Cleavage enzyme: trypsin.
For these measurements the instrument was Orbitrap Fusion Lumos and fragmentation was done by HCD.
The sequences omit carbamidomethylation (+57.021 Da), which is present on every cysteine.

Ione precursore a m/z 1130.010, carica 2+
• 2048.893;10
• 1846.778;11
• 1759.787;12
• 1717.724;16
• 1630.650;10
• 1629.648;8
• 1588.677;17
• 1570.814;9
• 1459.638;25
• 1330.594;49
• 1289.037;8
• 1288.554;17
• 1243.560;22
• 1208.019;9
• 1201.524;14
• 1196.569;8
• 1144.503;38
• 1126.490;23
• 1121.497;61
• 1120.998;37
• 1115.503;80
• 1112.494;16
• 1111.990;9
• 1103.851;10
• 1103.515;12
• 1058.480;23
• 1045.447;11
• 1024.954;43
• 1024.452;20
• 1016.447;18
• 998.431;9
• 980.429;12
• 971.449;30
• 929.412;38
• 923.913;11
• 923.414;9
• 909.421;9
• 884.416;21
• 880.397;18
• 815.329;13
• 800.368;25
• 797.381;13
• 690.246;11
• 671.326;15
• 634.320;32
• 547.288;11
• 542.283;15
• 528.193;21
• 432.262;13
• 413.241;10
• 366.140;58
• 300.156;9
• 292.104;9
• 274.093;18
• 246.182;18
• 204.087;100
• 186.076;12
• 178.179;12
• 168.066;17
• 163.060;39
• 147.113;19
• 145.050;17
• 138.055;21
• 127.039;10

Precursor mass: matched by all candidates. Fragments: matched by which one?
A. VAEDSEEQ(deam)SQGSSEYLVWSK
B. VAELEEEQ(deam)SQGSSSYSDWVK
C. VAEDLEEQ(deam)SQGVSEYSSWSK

Answer: B
Count the b and y ions that match: 3 for A, 27 for B and 3 for C.

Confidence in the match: 0.99
Marked peaks: y1 = 147.113 | y2 = 246.182 | y3 = 432.262 | y4 = 547.288 | y5 = 634.320 | y6 = 797.381 | y7 = 884.416 | y8 = 971.449 | y9 = 1058.480 | y10 = 1115.503 | y11 = 1243.560 | y12 = 1330.594 | y13 = 1459.638 | y14 = 1588.677 | y15 = 1717.724 | y16 = 1846.778 | y17^2 = 980.429 | b3 = 300.156 | b4 = 413.241 | b5 = 542.283 | b6 = 671.326 | b7 = 800.368 | b8 = 929.412 | b9 = 1016.447 | b10 = 1144.503 | b11 = 1201.524 | b12 = 1288.554 | b9-H2O = 998.431 | b10-H2O = 1126.490 | p-H2O^2 = 1120.998 | p-NH3^2 = 1121.497